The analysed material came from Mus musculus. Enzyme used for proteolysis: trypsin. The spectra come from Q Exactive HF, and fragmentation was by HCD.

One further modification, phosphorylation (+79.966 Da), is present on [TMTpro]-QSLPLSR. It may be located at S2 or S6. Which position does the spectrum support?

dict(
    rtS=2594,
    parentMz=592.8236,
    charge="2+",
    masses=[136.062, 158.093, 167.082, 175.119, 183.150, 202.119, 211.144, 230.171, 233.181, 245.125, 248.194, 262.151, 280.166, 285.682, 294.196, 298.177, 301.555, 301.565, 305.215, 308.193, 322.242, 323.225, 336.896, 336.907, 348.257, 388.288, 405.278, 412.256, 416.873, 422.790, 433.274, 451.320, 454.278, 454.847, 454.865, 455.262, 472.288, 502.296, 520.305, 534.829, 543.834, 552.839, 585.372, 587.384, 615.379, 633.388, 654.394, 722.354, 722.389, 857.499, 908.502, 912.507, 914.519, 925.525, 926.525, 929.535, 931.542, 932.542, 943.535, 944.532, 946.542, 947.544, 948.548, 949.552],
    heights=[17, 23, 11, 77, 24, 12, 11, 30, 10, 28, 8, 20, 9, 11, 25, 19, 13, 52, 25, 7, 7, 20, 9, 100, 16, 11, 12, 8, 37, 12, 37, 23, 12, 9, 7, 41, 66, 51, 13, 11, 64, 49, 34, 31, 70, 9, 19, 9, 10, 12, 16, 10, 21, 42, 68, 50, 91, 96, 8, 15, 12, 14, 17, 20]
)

Site assignment: S2 ([TMTpro]-QS[Phospho]LPLSR). y_2 at 262.151, y_4 at 472.288 and y_5 at 585.372 can be matched with the modification on S2, but not with it on S6.

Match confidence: near certain
Peak labels: y_1 at 175.119 | y_2 at 262.151 | y_4 at 472.288 | y_5 at 585.372 | b_1 at 433.274 | y_1-17 at 158.093 | y_2-17 at 245.125 | y_4-18 at 454.278 | y_4-17 at 455.262 | y_6-98 at 654.394 | b_2-98 at 502.296 | b_3-98 at 615.379 | a_1 at 405.278 | precursor-98^2+ at 543.834 | internal-PLS-18 at 280.166 | internal-PLS at 298.177 | intact tag at 305.215